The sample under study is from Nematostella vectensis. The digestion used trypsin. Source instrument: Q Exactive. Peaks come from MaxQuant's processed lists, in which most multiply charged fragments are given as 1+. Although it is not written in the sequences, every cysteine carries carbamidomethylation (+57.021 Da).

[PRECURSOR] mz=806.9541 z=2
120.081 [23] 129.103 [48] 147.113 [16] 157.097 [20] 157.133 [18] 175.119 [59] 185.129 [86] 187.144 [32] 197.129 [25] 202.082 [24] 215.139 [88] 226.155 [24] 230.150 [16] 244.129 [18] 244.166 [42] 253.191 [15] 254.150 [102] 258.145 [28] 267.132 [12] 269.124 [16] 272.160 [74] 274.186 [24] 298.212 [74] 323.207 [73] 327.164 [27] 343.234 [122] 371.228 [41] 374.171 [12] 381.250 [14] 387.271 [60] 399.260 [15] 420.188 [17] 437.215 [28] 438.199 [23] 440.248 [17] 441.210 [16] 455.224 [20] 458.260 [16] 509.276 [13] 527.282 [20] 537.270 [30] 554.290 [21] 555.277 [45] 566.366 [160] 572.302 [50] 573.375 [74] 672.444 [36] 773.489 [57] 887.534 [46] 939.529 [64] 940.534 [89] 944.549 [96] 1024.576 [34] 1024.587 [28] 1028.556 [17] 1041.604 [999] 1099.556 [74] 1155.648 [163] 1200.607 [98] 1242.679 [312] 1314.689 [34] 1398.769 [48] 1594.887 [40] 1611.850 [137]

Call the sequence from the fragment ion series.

From precursor m/z 806.9541 and charge 2+, the neutral mass comes to 1611.894 Da.

Series: y; read from: C-terminus; start: water plus a proton (19.018):
y1 175.119: +156.101 = R
y2 274.186: +99.067 = V
y3 387.271: +113.085 = L/I
y5 573.375: +186.104 = a mass that would fit S + V
y6 672.444: +99.069 = V
y7 773.489: +101.045 = T
y8 887.534: +114.045 = N
y9 944.549: +57.015 = G
y10 1041.604: +97.055 = P
y11 1155.648: +114.044 = N
y12 1242.679: +87.031 = S
y(n) 1398.769: +156.090 = a mass that would fit R, or G + V
Final y -> MH+: 214.13 = a mass that would fit L/I + T

Reading the b ions from the N-terminus, with a proton (1.007) as the start:
b2 215.139: +214.132 = a mass that would fit L/I + T
b3 272.160: +57.021 = G
b4 371.228: +99.068 = V
b5 458.260: +87.032 = S
b6 572.302: +114.042 = N

Partial sequence: [214.132]GVSNPGNTV[186.104]LVR. L is written for L/I.

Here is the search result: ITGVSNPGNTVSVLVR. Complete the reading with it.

IT weighs 214.132, for the gap of 214.132.
SV weighs 186.100, for the gap of 186.104.
The whole peptide comes to 1611.894 Da, against 1611.894 measured.

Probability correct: 99%
Labelled peaks: y10+ (1041.604) | y12+ (1242.679) | y11+ (1155.648) | a4+ (343.234) | b3-H2O+ (254.150) | y9+ (944.549) | b2+ (215.139) | y5+ (573.375) | b3+ (272.160) | y3+ (387.271) | y1+ (175.119) | y7+ (773.489) | b6+ (572.302) | GV-CO internal (129.103) | y14+ (1398.769) | y8+ (887.534) | b6-NH3+ (555.277) | a3+ (244.166) | b4+ (371.228) | y6+ (672.444) | y10-NH3+ (1024.576) | a2+ (187.144) | TGV internal (258.145) | b2-H2O+ (197.129) | y2+ (274.186) | SN internal (202.082) | b6-H2O+ (554.290) | GV internal (157.097) | GVS internal (244.129) | b5-H2O+ (440.248) | NPG internal (269.124) | b5+ (458.260) | VSVL internal (399.260)